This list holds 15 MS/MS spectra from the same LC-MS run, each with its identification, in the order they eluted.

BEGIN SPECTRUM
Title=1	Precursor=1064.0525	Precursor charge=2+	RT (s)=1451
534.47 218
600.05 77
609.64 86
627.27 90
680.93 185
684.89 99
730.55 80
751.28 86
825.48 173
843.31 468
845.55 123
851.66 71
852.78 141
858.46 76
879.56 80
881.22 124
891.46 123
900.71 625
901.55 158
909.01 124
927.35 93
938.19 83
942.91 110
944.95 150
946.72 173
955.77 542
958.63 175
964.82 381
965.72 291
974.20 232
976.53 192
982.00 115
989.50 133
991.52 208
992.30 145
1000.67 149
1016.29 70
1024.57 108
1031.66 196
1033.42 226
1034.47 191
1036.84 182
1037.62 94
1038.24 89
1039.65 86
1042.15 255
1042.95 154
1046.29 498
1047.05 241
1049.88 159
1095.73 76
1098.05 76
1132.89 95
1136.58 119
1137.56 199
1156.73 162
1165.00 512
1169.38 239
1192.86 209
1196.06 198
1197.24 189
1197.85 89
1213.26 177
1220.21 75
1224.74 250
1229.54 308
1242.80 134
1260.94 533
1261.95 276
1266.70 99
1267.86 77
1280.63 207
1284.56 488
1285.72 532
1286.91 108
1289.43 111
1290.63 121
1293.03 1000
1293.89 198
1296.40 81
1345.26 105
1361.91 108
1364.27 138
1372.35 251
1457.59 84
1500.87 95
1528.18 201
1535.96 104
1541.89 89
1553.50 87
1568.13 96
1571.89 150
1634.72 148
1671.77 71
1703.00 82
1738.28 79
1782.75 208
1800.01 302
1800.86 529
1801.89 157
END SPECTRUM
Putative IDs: {"AKKPMATDTTTTGSTTTGTKK": "99%"}
Matched intensity: 19%
Interpreted peaks: y5+ at 534.47, b6+ at 627.27, b8-H2O+ at 825.48, b8+ at 843.31, y18++ at 900.71, y19++ at 964.82, b12-H2O+ at 1229.54, y13-H2O+ at 1266.70, y13-H2O+ isotope at 1267.86, y13+ at 1284.56, y15+ at 1500.87, y16+ at 1571.89, y17+ at 1703.00, y18+ at 1800.01

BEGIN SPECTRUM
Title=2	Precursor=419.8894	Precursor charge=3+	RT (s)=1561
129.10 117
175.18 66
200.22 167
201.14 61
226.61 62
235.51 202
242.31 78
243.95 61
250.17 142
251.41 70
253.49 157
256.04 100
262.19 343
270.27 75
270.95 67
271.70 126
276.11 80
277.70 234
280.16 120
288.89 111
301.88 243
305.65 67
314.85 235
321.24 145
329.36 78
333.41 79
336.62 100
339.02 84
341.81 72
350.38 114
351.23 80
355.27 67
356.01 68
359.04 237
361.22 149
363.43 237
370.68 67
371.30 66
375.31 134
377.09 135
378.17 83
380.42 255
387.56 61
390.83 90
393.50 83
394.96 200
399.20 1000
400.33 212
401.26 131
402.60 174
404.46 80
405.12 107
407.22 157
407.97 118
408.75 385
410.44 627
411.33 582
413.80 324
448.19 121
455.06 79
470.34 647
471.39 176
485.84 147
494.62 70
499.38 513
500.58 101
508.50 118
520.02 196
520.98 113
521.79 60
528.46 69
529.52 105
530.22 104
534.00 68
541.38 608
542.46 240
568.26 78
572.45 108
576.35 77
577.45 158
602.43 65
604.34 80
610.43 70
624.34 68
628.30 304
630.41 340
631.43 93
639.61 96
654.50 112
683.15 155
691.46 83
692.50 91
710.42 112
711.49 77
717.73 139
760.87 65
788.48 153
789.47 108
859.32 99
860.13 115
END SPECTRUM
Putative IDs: {"IRTQMSAAHSR": "99%"}
Matched intensity: 34%; Source protein: 2-amino-3-ketobutyrate coenzyme A ligase (kbl, A0A8G2MN51)
Interpreted peaks: y1+ at 175.18, a2+ at 242.31, y2+ at 262.19, b2+ at 270.27, y6++ at 314.85, b3+ at 371.30, y7++ at 380.42, b7++ at 394.96, y3+ at 399.20, y3+ isotope at 400.33, y4+ at 470.34, y4+ isotope at 471.39, b4+ at 499.38, b4+ isotope at 500.58, y5+ at 541.38, y6+ at 628.30, b5+ at 630.41, b5+ isotope at 631.43, b7+ at 788.48

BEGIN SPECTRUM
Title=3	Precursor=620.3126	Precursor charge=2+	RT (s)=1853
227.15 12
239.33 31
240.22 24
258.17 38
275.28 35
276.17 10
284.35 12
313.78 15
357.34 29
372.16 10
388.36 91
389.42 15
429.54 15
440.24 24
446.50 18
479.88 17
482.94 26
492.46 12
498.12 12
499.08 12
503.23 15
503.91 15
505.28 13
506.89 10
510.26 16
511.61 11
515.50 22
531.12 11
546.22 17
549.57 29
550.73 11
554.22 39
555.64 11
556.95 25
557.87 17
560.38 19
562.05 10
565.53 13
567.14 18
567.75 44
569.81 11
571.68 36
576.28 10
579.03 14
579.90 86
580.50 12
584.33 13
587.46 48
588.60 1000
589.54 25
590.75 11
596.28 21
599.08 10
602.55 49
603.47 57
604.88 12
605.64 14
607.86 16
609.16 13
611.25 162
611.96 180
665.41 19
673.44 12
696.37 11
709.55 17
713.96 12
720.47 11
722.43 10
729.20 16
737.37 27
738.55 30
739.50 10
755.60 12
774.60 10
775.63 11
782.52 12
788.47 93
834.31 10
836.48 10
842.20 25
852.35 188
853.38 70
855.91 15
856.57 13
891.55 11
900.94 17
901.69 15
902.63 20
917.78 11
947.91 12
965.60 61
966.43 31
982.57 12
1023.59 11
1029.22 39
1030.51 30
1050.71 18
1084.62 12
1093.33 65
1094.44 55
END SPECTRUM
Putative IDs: {"RAAM(ox)YQDIQK": "98%"}
Matched intensity: 19%
Interpreted peaks: y2-NH3+ at 258.17, y2+ at 275.28, y3+ at 388.36, y3+ isotope at 389.42, precursor-H2O++ at 611.25, b6+ at 737.37, b7+ at 852.35, b7+ isotope at 853.38, b8+ at 965.60, b8+ isotope at 966.43

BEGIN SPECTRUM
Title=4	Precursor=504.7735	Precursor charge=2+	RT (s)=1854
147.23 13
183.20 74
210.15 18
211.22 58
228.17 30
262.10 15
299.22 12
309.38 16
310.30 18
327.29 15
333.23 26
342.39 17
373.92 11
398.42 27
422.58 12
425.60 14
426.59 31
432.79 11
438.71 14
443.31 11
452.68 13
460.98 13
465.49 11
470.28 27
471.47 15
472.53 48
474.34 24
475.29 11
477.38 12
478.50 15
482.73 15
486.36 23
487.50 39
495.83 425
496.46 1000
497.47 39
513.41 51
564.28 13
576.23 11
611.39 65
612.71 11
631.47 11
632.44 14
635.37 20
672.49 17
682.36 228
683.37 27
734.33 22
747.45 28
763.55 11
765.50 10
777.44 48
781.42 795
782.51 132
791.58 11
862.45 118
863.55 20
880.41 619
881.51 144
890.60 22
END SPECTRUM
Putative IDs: {"KVVADYADK": "99%"}
Matched intensity: 60%
Interpreted peaks: b2-NH3+ at 211.22, b2+ at 228.17, y3+ at 333.23, b4+ at 398.42, precursor-H2O++ at 495.83, b5+ at 513.41, y5+ at 611.39, y6+ at 682.36, y6+ isotope at 683.37, b7+ at 747.45, y7+ at 781.42, y7+ isotope at 782.51, b8+ at 862.45, y8+ at 880.41, y8+ isotope at 881.51

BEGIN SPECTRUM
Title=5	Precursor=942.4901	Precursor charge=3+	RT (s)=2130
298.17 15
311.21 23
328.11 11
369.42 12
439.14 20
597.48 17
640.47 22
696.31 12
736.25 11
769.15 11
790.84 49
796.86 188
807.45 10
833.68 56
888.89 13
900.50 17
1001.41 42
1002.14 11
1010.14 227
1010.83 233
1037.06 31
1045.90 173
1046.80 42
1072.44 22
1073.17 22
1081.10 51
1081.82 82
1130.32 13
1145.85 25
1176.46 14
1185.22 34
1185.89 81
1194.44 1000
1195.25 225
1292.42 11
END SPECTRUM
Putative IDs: {"(pyro)-QQAQPEAAPQQEEQPVTQEKPKKPK": "90%"}
Matched intensity: 64%
Interpreted peaks: b3+ at 311.21, y11++ at 640.47, y21+++ at 796.86, b8+ at 807.45, y14++ at 833.68, y17++ at 1010.14, y18++ at 1045.90, y19++ at 1081.10, y20++ at 1145.85, y21-H2O++ at 1185.22, y21++ at 1194.44

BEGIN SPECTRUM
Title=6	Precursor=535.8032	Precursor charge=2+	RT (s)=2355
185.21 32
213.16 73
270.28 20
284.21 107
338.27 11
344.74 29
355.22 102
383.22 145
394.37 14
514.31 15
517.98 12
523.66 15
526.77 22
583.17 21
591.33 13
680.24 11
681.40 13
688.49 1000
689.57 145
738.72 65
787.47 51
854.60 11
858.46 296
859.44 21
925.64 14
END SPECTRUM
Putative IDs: {"IVAVPNSGASR": "99%"}
Matched intensity: 90%; Source protein: Adenine phosphoribosyltransferase (apt, A0A7W6YVD8)
Interpreted peaks: a2+ at 185.21, b2+ at 213.16, b3+ at 284.21, y7++ at 344.74, a4+ at 355.22, b4+ at 383.22, precursor-H2O++ at 526.77, b7+ at 681.40, y7+ at 688.49, y7+ isotope at 689.57, y8+ at 787.47, y9+ at 858.46, y9+ isotope at 859.44

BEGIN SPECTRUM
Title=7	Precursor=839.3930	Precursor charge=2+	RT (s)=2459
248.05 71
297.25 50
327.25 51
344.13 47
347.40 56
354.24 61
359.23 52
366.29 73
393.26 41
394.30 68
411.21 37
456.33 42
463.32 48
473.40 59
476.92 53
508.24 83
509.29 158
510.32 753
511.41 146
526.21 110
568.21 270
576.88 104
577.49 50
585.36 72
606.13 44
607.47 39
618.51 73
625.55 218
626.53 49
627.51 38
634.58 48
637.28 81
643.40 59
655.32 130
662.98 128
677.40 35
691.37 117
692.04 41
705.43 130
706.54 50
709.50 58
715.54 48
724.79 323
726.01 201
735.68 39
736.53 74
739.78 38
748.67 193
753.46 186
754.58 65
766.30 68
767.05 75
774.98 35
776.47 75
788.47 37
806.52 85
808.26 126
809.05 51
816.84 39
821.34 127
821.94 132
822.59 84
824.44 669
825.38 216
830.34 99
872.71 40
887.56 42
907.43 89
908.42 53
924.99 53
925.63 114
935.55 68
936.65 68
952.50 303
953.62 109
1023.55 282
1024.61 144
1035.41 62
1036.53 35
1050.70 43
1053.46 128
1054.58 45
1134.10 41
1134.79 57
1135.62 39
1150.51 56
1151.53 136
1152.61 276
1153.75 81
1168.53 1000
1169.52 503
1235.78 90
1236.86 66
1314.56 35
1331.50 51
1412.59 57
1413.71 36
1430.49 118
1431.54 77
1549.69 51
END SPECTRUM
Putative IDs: {"(pyro)-QANGGDEAKAQDYVTK": "99%"}
Matched intensity: 65%
Interpreted peaks: y2+ at 248.05, b3+ at 297.25, y3+ at 347.40, b4+ at 354.24, b5-H2O+ at 393.26, b5-NH3+ at 394.30, b5+ at 411.21, y8++ at 476.92, b6-H2O+ at 508.24, b6-NH3+ at 509.29, y4+ at 510.32, y4+ isotope at 511.41, b6+ at 526.21, y10++ at 576.88, y11-H2O++ or y5+ at 625.55, b7-H2O+ at 637.28, b7+ at 655.32, y12++ at 662.98, y13++ at 691.37, y14++ at 748.67, y6+ at 753.46, y6+ isotope at 754.58, y7-H2O+ at 806.52, y7+ at 824.44, y7+ isotope at 825.38, precursor-H2O++ at 830.34, b10-H2O+ at 907.43, y8-NH3+ at 935.55, y8+ at 952.50, y8+ isotope at 953.62, y9+ at 1023.55, y9+ isotope at 1024.61, b11-H2O+ at 1035.41, b11+ at 1053.46, b11+ isotope at 1054.58, b12-H2O+ at 1150.51, b12-NH3+ at 1151.53, y10+ at 1152.61, y10+ isotope at 1153.75, b12+ at 1168.53, b12+ isotope at 1169.52, b13-NH3+ at 1314.56, b13+ at 1331.50, b14-H2O+ at 1412.59, y15-NH3+ at 1549.69

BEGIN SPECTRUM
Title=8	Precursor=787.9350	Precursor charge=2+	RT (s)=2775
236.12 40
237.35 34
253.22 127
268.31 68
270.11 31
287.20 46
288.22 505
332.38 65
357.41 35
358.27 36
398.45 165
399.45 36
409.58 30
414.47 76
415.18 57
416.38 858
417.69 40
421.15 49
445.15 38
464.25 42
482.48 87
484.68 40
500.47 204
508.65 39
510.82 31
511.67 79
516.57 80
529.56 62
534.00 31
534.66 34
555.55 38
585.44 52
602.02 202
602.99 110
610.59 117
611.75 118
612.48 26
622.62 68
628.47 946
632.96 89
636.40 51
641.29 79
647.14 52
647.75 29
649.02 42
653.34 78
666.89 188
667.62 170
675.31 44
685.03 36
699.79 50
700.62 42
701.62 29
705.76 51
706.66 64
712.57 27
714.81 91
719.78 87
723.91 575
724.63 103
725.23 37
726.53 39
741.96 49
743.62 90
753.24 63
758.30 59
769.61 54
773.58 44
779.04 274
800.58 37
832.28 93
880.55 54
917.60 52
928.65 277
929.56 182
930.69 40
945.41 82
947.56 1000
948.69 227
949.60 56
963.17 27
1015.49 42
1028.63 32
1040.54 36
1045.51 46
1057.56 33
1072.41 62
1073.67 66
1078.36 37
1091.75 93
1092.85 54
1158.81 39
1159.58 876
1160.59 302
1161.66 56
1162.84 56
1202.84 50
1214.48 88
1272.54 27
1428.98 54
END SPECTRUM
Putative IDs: {"IELQYGKDPDIRK": "99%"}
Matched intensity: 48%; Source protein: DUF305 domain-containing protein (E0H31_33950, A0A8G2IRH2)
Interpreted peaks: y3-H2O+ at 398.45, y3+ at 416.38, y10++ or y5-H2O+ at 610.59, y5+ at 628.47, y11++ at 666.89, y6-NH3+ at 726.53, y6+ at 743.62, precursor-H2O++ at 779.04, y8+ at 928.65, b8+ at 947.56, b8+ isotope at 948.69, y9-H2O+ at 1073.67, y9+ at 1091.75, y9+ isotope at 1092.85, b10+ at 1159.58, b10+ isotope at 1160.59, b12+ at 1428.98

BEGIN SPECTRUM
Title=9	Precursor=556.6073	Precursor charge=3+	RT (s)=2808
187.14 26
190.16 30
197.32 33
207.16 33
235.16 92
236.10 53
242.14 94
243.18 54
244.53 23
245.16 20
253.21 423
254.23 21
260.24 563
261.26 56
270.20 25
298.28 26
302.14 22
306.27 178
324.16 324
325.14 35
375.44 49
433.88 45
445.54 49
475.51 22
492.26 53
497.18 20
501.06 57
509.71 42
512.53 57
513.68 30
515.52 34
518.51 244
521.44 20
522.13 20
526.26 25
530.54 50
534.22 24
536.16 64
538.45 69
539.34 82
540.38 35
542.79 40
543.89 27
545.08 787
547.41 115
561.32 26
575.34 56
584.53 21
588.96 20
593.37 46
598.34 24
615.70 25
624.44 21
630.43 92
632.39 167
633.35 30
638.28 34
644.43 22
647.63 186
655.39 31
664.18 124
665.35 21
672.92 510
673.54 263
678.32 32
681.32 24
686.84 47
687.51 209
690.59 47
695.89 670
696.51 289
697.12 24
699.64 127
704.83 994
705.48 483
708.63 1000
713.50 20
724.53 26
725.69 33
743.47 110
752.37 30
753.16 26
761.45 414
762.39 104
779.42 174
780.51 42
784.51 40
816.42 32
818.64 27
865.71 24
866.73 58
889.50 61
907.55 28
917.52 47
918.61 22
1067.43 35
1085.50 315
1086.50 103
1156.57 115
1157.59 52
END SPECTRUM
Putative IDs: {"DHAPATWKEAGEDLK": "99%"}
Matched intensity: 55%
Interpreted peaks: b2-H2O+ at 235.16, b2+ at 253.21, y2+ at 260.24, b3-H2O+ at 306.27, b3+ at 324.16, b5+ at 492.26, y14+++ or b9++ at 518.51, y9++ at 538.45, y5+ at 561.32, b6-H2O+ at 575.34, b6+ at 593.37, y11++ at 624.44, y6+ at 632.39, y6+ isotope at 633.35, b12++ at 647.63, y12++ at 672.92, b13-H2O++ at 695.89, y13-H2O++ at 699.64, b13++ at 704.83, y13++ at 708.63, y7+ or b14++ at 761.45, b7+ at 779.42, b7+ isotope at 780.51, b8+ at 907.55

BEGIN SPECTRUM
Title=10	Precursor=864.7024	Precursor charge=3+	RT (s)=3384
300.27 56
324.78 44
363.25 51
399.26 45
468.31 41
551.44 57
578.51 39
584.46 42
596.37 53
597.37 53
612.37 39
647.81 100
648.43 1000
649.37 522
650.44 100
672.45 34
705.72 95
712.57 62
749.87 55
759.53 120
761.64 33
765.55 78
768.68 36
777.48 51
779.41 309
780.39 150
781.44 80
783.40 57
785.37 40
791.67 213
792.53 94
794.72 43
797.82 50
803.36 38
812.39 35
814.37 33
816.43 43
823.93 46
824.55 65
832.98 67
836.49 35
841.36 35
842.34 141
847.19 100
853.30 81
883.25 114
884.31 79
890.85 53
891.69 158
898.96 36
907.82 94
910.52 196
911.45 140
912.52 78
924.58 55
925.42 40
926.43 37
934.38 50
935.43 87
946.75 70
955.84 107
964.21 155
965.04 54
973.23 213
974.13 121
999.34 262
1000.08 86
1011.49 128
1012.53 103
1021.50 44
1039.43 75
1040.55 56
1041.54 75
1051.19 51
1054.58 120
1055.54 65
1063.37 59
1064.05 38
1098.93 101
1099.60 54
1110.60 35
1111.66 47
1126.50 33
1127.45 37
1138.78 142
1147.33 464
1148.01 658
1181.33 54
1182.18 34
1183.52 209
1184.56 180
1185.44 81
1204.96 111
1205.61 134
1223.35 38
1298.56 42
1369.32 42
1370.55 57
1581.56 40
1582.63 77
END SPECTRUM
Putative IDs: {"SPDPAQSEAKPDADGSEMMPGMMGR": "99%"}
Matched intensity: 58%; Source protein: EF-hand domain-containing protein (HB770_26120, A0A7G6RMR3)
Interpreted peaks: b3+ at 300.27, y3+ at 363.25, b5+ at 468.31, y5+ at 551.44, b6+ at 596.37, b12++ at 612.37, b13++ at 647.81, y6+ at 648.43, y6+ isotope at 649.37, b14++ at 705.72, b16++ at 777.48, y7+ at 779.41, y7+ isotope at 780.39, y15++ at 791.67, b8+ at 812.39, b17++ at 842.34, b9+ at 883.25, b9+ isotope at 884.31, b18++ at 907.82, y8+ at 910.52, y8+ isotope at 911.45, y18++ at 955.84, b19-H2O++ at 964.21, b19++ at 973.23, y19++ at 999.34, b10+ at 1011.49, b10+ isotope at 1012.53, y9+ at 1039.43, y9+ isotope at 1040.55, y21++ at 1098.93, y10+ at 1126.50, y22++ at 1147.33, y11+ at 1183.52, y11+ isotope at 1184.56, y23++ at 1204.96, b12-H2O+ at 1205.61, y12+ at 1298.56, y15+ at 1581.56

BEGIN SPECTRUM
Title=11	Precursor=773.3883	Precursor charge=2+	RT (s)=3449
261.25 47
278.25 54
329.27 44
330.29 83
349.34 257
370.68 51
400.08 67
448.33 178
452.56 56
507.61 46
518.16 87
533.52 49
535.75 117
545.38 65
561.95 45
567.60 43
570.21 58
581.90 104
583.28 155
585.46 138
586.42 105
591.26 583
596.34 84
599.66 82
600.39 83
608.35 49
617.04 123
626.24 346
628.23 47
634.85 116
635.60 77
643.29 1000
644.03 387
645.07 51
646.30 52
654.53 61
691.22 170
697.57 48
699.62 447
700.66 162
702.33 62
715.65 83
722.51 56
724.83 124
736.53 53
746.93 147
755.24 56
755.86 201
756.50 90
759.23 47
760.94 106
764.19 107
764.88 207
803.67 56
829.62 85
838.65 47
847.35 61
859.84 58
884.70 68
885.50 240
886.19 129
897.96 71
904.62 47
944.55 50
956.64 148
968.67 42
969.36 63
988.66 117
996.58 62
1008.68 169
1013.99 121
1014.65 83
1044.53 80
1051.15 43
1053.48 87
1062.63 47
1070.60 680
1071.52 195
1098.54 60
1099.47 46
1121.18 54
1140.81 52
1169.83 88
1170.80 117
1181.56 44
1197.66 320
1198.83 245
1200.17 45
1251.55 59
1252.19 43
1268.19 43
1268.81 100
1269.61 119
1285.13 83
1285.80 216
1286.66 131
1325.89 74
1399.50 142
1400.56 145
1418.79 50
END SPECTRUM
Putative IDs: {"FLSQGGAWNHVAMK": "99%"}
Matched intensity: 39%
Interpreted peaks: y2+ at 278.25, b3-H2O+ at 330.29, y3+ at 349.34, y4+ at 448.33, y9++ at 507.61, b5+ at 533.52, y5+ at 585.46, y12++ at 643.29, y6+ at 699.62, y6+ isotope at 700.66, b8-H2O+ at 829.62, b8+ at 847.35, y7+ at 885.50, b9-NH3+ at 944.55, y8+ at 956.64, y9-NH3+ at 996.58, y10+ at 1070.60, y10+ isotope at 1071.52, b10+ at 1098.54, b10+ isotope at 1099.47, b11+ at 1197.66, b12+ at 1268.81, y12+ at 1285.80, y12+ isotope at 1286.66

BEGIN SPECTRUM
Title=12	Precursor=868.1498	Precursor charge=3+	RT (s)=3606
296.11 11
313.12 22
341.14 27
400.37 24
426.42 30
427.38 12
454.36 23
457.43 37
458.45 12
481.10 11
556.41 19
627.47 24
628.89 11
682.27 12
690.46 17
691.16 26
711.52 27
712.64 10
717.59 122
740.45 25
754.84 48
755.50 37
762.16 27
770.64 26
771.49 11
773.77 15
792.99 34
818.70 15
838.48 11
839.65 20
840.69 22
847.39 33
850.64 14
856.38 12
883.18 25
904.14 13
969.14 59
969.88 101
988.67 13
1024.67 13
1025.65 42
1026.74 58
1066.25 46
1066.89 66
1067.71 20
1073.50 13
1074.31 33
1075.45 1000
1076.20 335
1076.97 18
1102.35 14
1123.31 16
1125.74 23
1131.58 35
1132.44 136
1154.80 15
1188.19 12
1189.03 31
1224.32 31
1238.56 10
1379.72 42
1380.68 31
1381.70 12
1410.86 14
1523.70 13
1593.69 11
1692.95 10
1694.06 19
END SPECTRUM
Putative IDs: {"GGIIIPDTAKEKPQEGEVIAVGPGAR": "99%"}
Matched intensity: 49%
Interpreted peaks: b4+ at 341.14, y4+ at 400.37, a5+ at 426.42, b5+ at 454.36, y5+ at 457.43, y5+ isotope at 458.45, y7+ at 627.47, y8+ at 740.45, y9+ at 839.65, y19++ at 969.14, y11+ at 1025.65, y20++ at 1026.74, y21-H2O++ at 1066.25, y21++ at 1075.45, y22++ at 1131.58, y14+ at 1379.72, y14+ isotope at 1380.68

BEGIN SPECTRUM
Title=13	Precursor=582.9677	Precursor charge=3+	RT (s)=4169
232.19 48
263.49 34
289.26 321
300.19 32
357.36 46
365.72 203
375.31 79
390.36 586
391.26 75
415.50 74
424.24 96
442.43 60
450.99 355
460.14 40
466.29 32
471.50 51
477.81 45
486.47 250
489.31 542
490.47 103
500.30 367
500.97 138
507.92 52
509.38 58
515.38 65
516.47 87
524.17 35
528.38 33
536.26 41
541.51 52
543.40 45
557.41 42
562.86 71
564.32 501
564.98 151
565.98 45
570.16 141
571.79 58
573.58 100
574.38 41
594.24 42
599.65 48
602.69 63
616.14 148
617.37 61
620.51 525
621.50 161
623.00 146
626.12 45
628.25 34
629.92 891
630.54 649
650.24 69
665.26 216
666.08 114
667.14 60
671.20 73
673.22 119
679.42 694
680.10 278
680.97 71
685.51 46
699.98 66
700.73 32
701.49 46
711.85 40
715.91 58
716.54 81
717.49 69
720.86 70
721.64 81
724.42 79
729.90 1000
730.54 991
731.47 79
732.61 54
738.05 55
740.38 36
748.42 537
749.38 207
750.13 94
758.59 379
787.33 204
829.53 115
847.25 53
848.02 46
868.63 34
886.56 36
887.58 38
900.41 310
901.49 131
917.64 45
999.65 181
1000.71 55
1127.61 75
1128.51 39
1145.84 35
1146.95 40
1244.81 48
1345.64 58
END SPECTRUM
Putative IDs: {"SERVEDIAVQMVTGGR": "99%"}
Matched intensity: 56%
Interpreted peaks: y2+ at 232.19, y3+ at 289.26, y4+ at 390.36, y4+ isotope at 391.26, y8++ at 424.24, b8++ at 450.99, y5+ at 489.31, y5+ isotope at 490.47, b9++ at 500.30, y10++ at 516.47, b10++ at 564.32, y6+ at 620.51, y6+ isotope at 621.50, b11++ at 629.92, b12++ at 679.42, b6+ at 716.54, b13++ at 729.90, y7+ at 748.42, y7+ isotope at 749.38, b14++ at 758.59, b15++ at 787.33, b7+ at 829.53, b8+ at 900.41, b8+ isotope at 901.49, b9+ at 999.65, b9+ isotope at 1000.71, b10+ at 1127.61, b10+ isotope at 1128.51

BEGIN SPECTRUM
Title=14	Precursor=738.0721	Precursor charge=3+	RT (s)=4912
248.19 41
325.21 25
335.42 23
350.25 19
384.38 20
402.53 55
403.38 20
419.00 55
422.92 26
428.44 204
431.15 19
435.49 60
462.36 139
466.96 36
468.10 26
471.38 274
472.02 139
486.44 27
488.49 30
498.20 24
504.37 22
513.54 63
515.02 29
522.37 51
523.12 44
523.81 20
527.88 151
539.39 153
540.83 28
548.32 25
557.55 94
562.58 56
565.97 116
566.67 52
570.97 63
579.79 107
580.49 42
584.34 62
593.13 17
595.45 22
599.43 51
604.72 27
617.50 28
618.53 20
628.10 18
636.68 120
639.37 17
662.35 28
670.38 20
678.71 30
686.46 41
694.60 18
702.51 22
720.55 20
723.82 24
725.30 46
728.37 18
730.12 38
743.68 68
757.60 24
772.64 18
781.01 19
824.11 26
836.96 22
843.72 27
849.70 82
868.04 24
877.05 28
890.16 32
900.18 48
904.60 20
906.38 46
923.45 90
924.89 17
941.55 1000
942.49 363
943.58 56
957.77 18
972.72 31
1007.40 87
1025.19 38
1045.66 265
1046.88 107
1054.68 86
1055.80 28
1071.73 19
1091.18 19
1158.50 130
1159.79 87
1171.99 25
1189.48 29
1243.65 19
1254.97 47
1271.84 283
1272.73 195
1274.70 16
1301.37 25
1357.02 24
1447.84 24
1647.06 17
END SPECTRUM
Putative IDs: {"IRDLTMLSDILPTGFHGAVR": "99%"}
Matched intensity: 52%; Source protein: Formaldehyde dehydrogenase, glutathione-independent (fdhA, A0A8I2KJY1)
Interpreted peaks: y12+++ at 428.44, y9++ at 471.38, y5-NH3+ at 522.37, y10++ at 527.88, y5+ at 539.39, b10++ at 579.79, y11++ at 584.34, b5+ at 599.43, b11++ at 636.68, y6+ at 686.46, a6+ at 702.51, y9+ at 941.55, y9+ isotope at 942.49, b9+ at 1045.66, y10+ at 1054.68, y10+ isotope at 1055.80, b11+ at 1271.84, b11+ isotope at 1272.73

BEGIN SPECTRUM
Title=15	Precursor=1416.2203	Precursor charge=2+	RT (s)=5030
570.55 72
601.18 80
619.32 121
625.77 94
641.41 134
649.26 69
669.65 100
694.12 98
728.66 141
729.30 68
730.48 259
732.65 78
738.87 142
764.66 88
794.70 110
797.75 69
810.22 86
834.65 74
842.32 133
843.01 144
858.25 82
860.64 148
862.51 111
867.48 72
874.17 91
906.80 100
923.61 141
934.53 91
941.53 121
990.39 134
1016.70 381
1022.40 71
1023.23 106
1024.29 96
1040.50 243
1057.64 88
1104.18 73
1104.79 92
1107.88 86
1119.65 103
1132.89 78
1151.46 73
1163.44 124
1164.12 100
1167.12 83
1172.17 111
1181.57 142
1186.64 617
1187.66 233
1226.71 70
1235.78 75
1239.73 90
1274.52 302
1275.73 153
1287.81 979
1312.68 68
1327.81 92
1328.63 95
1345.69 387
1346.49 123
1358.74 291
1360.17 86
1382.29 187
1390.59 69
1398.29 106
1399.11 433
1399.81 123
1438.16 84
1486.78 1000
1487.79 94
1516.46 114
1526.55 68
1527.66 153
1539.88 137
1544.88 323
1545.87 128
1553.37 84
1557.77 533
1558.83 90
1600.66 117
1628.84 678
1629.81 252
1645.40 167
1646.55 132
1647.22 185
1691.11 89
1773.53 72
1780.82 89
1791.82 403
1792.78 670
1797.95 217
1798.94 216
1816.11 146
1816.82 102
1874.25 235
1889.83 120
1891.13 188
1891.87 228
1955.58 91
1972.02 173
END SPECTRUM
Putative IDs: {"NQIDQGADVVYAAAGATGLGVLQTAADNK": "90%"}
Matched intensity: 51%
Interpreted peaks: y6+ at 619.32, y7-H2O+ at 729.30, b8+ at 842.32, y8+ at 860.64, b9+ at 941.53, y10+ at 1016.70, b10-H2O+ at 1022.40, b10+ at 1040.50, y12+ at 1186.64, y12+ isotope at 1187.66, b12+ at 1274.52, y13+ at 1287.81, b13-NH3+ at 1328.63, b13+ at 1345.69, y14+ at 1358.74, y16+ at 1486.78, y16+ isotope at 1487.79, b16-H2O+ at 1526.55, b16-NH3+ at 1527.66, y17-H2O+ at 1539.88, b16+ at 1544.88, b16+ isotope at 1545.87, y17+ at 1557.77, y17+ isotope at 1558.83, y18+ at 1628.84, y18+ isotope at 1629.81, y19+ at 1791.82, b19-H2O+ at 1797.95, b19-H2O+ isotope at 1798.94, y20+ at 1891.13, b21+ at 1972.02

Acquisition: Bacteroid proteomes of near isogenic Rhizobium leguminosarum strains were compared between pea nodules (bv. viciae A34) and common bean nodules (bv. phaseoli 4292). Absolute protein abundance was measured with a Hi3 spike-in standard, using three biological replicates each run three times. Recorded for this sample: material: root nodule bacteroids. Digestion was done with trypsin. Instrument used: LTQ Orbitrap. Fragmentation used: CID. Fragment tolerance: 0.5 m/z.